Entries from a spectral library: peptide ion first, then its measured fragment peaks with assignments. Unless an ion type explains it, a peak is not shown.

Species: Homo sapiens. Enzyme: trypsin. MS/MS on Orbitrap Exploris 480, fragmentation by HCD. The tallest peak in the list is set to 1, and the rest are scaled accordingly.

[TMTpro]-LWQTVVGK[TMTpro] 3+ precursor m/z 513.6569
159.092 : 0.35 [imm. W]
173.128 : 0.11 [int. TV-28]
201.123 : 0.04 [int. TV]
305.214 : 0.16 [intact tag]
390.304 : 0.16 [a1]
418.298 : 1.00 [b1]
451.320 : 0.18 [y1]
508.341 : 0.93 [y2]
576.383 : 0.09 [a2]
604.378 : 0.58 [b2]
607.410 : 0.61 [y3]
704.441 : 0.05 [a3]
706.479 : 0.05 [y4]
732.436 : 0.32 [b3]
815.473 : 0.36 [b4-18]
833.484 : 0.19 [b4]
Confidence in the match: 0.99

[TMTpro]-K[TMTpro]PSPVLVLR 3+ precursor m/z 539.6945
158.092 : 0.09 [y1-17]
175.119 : 0.66 [y1]
271.176 : 0.10 [y2-17]
288.203 : 0.10 [y2]
305.214 : 0.23 [intact tag]
369.262 : 0.21 [b1^2+]
381.213 : 0.09 [int. PSPV]
461.304 : 0.15 [b3^2+]
494.297 : 0.11 [int. PSPVL]
559.365 : 0.40 [b5^2+]
582.400 : 0.27 [y5-17]
593.366 : 0.09 [int. PSPVLV]
615.907 : 0.22 [b6^2+]
696.476 : 0.17 [y6]
880.562 : 1.00 [y8]
Confidence in the match: 0.99

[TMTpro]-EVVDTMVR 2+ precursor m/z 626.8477
112.087 : 0.20 [imm. R-17]
158.092 : 0.18 [y1-17]
175.119 : 1.00 [y1]
257.160 : 0.13 [y2-17]
305.214 : 0.40 [intact tag]
405.225 : 0.25 [y3]
434.256 : 0.23 [b1]
506.275 : 0.60 [y4]
747.421 : 0.16 [b4]
Confidence in the match: 0.99

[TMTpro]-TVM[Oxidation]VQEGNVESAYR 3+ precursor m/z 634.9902
136.076 : 0.19 [imm. Y]
158.092 : 0.12 [y1-17]
175.119 : 0.62 [y1]
305.214 : 0.48 [intact tag]
406.261 : 0.28 [b1]
487.319 : 0.12 [b2-18]
496.251 : 0.16 [y4]
505.330 : 1.00 [b2]
588.368 : 0.18 [b3-64]
625.294 : 0.16 [y5]
652.365 : 0.42 [b3]
895.426 : 0.29 [y8]
1024.469 : 0.19 [y9]
Confidence in the match: 0.99

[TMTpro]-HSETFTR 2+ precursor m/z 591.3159
110.071 : 0.53 [imm. H]
112.087 : 0.16 [imm. R-17]
120.081 : 0.14 [imm. F]
158.092 : 0.23 [y1-17]
175.119 : 1.00 [y1]
259.140 : 0.21 [y2-17]
305.214 : 0.43 [intact tag]
371.196 : 0.29 [b4-18^2+]
380.201 : 0.12 [b4^2+]
414.278 : 0.20 [a1]
423.234 : 0.11 [y3]
442.273 : 0.27 [b1]
524.282 : 0.34 [y4]
658.348 : 0.10 [b3]
740.358 : 0.29 [y6]
759.396 : 0.12 [b4]
Confidence in the match: 0.98

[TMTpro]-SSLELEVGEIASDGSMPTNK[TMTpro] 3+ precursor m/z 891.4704
187.071 : 0.16 [int. GE]
203.066 : 0.09 [int. SD]
243.134 : 0.17 [int. LE]
286.140 : 0.17 [int. EVG]
305.214 : 0.16 [intact tag]
382.235 : 0.13 [y4^2+]
451.320 : 0.29 [y1]
479.279 : 0.08 [b2]
482.269 : 0.43 [y6-18^2+]
565.363 : 0.29 [y2]
592.362 : 0.19 [b3]
666.410 : 0.20 [y3]
721.405 : 0.96 [b4]
763.465 : 1.00 [y4]
834.490 : 0.42 [b5]
894.503 : 0.10 [y5]
963.531 : 0.92 [b6]
1038.560 : 0.08 [y7]
1062.600 : 0.24 [b7]
1119.623 : 0.11 [b8]
1240.626 : 0.09 [y9]
1248.665 : 0.24 [b9]
1249.667 : 0.26 [b9 isotope]
Confidence in the match: 0.99